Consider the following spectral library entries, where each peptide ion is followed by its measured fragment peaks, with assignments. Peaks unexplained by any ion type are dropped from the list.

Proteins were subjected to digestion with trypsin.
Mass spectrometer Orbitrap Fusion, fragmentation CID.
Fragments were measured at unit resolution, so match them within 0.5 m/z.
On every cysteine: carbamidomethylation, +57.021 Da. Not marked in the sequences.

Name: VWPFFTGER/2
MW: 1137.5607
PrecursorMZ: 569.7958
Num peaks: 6
258.1 11 a2
286.1 41 b2
427.4 46 y7++
520.5 3 y8++
853.5 100 y7
854.5 32 y7 M+1
Certainty: 99%

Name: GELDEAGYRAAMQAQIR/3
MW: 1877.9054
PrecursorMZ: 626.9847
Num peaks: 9
496.3 50 b9++
597.3 27 y5-H2O or b6-H2O
615.4 98 y5 or b6
668.6 75 y12++
733.0 65 y13++
746.4 56 y6
747.2 28 y6 M+1
790.6 83 y14++
847.1 100 y15++
Certainty: 99%

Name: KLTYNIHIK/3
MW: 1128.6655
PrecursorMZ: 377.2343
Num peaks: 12
129.1 22 y1-H2O
136.1 19 imm(Y)
242.1 19 b2 or y2-H2O
260.1 15 y2
394.6 20 y6++
397.2 49 y3
435.9 21 b7++ or y7-H2O++
445.0 100 y7++
492.3 31 b8++ or y8-H2O++
501.2 77 y8++
510.4 37 y4
624.5 21 y5
Certainty: 99%